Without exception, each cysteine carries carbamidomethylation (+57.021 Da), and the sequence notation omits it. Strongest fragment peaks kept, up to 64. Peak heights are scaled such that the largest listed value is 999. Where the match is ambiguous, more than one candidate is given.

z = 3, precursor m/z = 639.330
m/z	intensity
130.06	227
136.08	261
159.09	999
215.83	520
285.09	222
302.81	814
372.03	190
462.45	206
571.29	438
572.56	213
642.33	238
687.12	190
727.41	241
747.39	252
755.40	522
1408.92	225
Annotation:
747.39  y7
571.29  b5
642.33  b6 +A
755.40  b7 +L
727.41  a7
159.09  imm. W
Match: RIGEDALWDIAETDLAK
Estimated probability: 90%
Alternatives: none
Formula: C84H134N22O29
Protein's organism: Proteus mirabilis

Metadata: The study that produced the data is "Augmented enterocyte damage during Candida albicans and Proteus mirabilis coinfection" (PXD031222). Species in the dataset: Candida albicans and Proteus mirabilis HI4320. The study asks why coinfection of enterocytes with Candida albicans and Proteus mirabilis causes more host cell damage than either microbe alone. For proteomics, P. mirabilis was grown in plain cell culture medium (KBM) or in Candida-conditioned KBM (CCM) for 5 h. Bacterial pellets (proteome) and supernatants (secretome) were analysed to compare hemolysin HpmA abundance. Proteins were proteolysed with trypsin. The experiment used Q Exactive HF as its mass spectrometer.